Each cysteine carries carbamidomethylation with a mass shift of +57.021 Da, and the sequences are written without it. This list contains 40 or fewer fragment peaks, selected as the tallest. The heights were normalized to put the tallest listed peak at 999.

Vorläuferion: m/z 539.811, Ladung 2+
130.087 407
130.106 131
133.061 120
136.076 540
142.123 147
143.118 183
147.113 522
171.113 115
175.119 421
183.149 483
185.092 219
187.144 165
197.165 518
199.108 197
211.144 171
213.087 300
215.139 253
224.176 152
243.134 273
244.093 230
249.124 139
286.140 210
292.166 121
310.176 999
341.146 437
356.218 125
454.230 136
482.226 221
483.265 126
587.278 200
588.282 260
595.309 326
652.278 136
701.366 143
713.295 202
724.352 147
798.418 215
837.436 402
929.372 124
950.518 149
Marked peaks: [(147.113, "y1 +K"), (310.176, "y2 +Y"), (482.226, "y4 +GD"), (595.309, "y5 +L"), (724.352, "y6 +E"), (837.436, "y7 +L"), (950.518, "y8 +I"), (130.087, "y1-NH3"), (292.166, "y2-H2O"), (224.176, "b2-H2O"), (286.140, "int. LGD"), (356.218, "int. ILE"), (136.076, "imm. Y")]
Possible peptides: {"KILELGDYK": "high"}
Modified residues: none
Molecular formula: C50H83N11O15
Theoretical neutral mass: 1077.6070 Da
Matched intensity: 42%
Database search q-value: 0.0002
Source protein: Cadherin-1 (CDH1, F6Y0D9)
Protein's organism: Equus caballus

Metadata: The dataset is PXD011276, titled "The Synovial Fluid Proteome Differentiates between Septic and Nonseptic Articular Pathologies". The sample under study is from Equus caballus. Experimental condition: material: synovial fluid; health: osteoarthritis; extract: ProteoMiner low-abundance protein enrichment, on-bead tryptic digest. Proteins were digested with trypsin. Measured on Q Exactive.